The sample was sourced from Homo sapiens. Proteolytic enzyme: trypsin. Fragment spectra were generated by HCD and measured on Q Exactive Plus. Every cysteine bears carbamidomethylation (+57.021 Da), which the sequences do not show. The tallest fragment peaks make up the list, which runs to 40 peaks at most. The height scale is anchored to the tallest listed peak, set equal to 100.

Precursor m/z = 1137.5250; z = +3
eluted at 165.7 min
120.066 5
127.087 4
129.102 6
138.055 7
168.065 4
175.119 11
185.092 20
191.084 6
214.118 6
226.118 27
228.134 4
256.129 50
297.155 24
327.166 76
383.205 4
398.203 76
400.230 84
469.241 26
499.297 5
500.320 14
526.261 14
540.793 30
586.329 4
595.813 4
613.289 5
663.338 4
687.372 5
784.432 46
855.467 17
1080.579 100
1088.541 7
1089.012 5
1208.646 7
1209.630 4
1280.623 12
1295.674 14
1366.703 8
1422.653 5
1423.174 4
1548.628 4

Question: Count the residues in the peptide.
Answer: Residues: 36.

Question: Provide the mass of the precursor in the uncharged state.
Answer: Neutral mass = 3 × (m/z − 1.00728) = 3409.553 Da.

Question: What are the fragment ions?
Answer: 175.119: y1, 400.230: y4, 499.297: y5, 586.329: y6, 687.372: y7, 784.432: y8, 855.467: y9, 1080.579: y11, 540.793: y11 2+, 1208.646: y12, 1295.674: y13, 1366.703: y14, 1280.623: y26 2+, 185.092: b2, 256.129: b3, 327.166: b4, 398.203: b5, 469.241: b6, 526.261: b7, 613.289: b8, 1548.628: b16, 383.205: y4-NH3, 595.813: y12-H2O 2+, 228.134: a3, 214.118: int. AAA, 226.118: int. QP, 297.155: int. PQA

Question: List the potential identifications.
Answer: [Acetyl]-AAAAAAGSGT[Phospho]PREEEGPAGEAAASQPQAPTSVPGAR - probable, 95%; or [Acetyl]-AAAAAAGS[Phospho]GTPREEEGPAGEAAASQPQAPTSVPGAR - outside chance, 5%